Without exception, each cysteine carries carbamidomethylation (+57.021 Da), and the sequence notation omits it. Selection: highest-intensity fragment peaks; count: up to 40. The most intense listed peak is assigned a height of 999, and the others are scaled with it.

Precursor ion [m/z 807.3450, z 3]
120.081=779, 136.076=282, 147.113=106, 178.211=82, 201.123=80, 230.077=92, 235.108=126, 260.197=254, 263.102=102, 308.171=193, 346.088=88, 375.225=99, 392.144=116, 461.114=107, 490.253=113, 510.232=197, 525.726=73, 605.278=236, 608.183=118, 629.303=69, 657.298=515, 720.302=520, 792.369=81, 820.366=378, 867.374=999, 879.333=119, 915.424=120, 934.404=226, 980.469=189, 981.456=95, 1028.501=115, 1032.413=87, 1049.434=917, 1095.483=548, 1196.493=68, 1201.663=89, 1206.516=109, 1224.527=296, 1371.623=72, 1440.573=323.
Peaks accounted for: {"y1 +K": 147.113, "y2 +L": 260.197, "y3 +D": 375.225, "y4 +D": 490.253, "y5 +D": 605.278, "y6 +D": 720.302, "y7 +F": 867.374, "y9 +DL": 1095.483, "y10 +E": 1224.527, "b3 +AVH": 308.171, "b5 +SD": 510.232, "b6 +F": 657.298, "b7 +Y": 820.366, "b8 +N": 934.404, "b9 +D": 1049.434, "b10 +F": 1196.493, "b12 +ED": 1440.573, "y10-H2O": 1206.516, "b9-NH3": 1032.413, "a6": 629.303, "a7": 792.369, "ND internal": 230.077, "DF-CO internal": 235.108, "DF internal": 263.102, "DDD internal": 346.088, "DFE internal": 392.144, "DDDD internal": 461.114, "immonium F": 120.081, "immonium Y": 136.076}
Likeliest peptide: AVHSDFYNDFEDLFDDDDLK (0.99)
Mods: none
Precursor error: +0.1 ppm
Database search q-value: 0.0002

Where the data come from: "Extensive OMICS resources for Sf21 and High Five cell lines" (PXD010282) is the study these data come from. The study's record names Spodoptera frugiperda and Trichoplusia ni. Conditions of this sample: strain: High Five; material: cells; extract: tryptic peptides, high pH reversed-phase prefractionated; method: MaxQuant Andromeda peak list, HCD FTMS. Protein cleavage by trypsin. The peak lists were processed by MaxQuant, which moves fragments of known charge to their 1+ m/z.